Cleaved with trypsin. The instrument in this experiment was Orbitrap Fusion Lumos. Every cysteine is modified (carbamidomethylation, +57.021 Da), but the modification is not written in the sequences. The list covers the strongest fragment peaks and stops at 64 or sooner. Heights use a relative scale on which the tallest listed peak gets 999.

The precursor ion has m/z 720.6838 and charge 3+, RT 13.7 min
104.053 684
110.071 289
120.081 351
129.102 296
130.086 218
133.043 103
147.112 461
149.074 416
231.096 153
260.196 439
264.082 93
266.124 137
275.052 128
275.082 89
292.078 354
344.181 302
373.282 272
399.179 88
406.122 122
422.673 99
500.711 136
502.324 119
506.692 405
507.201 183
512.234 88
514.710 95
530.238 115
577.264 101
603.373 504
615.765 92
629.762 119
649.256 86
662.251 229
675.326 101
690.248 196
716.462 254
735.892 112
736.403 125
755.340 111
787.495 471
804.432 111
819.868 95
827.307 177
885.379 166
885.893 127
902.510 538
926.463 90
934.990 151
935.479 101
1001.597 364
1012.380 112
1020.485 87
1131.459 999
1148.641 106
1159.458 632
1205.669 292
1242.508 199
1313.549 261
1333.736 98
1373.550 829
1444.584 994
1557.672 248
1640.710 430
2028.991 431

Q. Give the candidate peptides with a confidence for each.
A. {"MCNFHHQGFVDAITELLK": 0.99}

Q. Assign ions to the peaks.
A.
104.053 → immonium M
110.071 → immonium H
120.081 → immonium F
129.102 → y1-H2O
130.086 → y1-NH3
133.043 → immonium C(cam)
147.112 → y1
231.096 → TE internal
260.196 → y2
264.082 → a2
266.124 → HQ internal
275.082 → CN internal
292.078 → b2
344.181 → ITE internal
373.282 → y3
399.179 → NFH internal
406.122 → b3
502.324 → y4
506.692 → b8^2
603.373 → y5
629.762 → b10^2
662.251 → a5
690.248 → b5
716.462 → y6
735.892 → y13^2
787.495 → y7
804.432 → y14^2
827.307 → b6
885.379 → b15-H2O^2
902.510 → y8
926.463 → y16-NH3^2
934.990 → y16^2
1001.597 → y9
1012.380 → b8
1131.459 → a9
1148.641 → y10
1159.458 → b9
1205.669 → y11
1333.736 → y12
1373.550 → b11
1444.584 → b12
1557.672 → b13
1640.710 → b14-H2O
2028.991 → y17

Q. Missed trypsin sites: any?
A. No.

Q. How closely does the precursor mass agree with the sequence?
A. A theoretical m/z of 720.6837 puts the error at +0.2 ppm.

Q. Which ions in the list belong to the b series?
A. b2, b3, b5, b6, b8, b9, b10, b11, b12 and b13.